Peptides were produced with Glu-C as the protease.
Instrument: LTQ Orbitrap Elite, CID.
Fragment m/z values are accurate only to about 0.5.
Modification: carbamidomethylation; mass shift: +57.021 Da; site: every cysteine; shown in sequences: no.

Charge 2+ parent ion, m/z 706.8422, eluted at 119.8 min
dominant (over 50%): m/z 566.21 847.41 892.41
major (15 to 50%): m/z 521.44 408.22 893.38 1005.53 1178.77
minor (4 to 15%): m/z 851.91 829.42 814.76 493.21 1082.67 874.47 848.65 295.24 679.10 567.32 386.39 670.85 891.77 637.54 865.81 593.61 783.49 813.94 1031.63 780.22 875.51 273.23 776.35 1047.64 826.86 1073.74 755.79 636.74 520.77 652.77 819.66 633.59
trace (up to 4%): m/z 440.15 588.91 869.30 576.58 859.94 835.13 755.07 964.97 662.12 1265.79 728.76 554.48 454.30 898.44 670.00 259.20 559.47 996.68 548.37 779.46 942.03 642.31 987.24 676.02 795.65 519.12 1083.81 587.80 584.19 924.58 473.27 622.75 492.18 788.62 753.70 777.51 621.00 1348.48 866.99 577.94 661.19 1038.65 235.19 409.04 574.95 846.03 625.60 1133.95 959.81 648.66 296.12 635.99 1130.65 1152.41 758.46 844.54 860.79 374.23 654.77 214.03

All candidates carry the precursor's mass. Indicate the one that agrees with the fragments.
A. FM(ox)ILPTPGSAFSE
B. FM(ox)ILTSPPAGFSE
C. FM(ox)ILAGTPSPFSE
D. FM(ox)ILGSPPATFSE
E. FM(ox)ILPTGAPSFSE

Chosen: E (FM(ox)ILPTGAPSFSE). For the b and y ions, the match counts are 10 for A, 10 for B, 11 for C, 12 for D and 14 for E.

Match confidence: confident
Labelled peaks: y2 = 235.19 | b2 = 295.24 | b3 = 408.22 | b3 isotope = 409.04 | a4 = 493.21 | b4 = 521.44 | y5-H2O = 548.37 | y5 = 566.21 | y5 isotope = 567.32 | b7-H2O = 758.46 | b7 = 776.35 | b8-H2O = 829.42 | b8 = 847.41 | y9-H2O = 874.47 | y9-H2O isotope = 875.51 | y9 = 892.41 | y9 isotope = 893.38 | y10 = 1005.53 | b10 = 1031.63 | b11 = 1178.77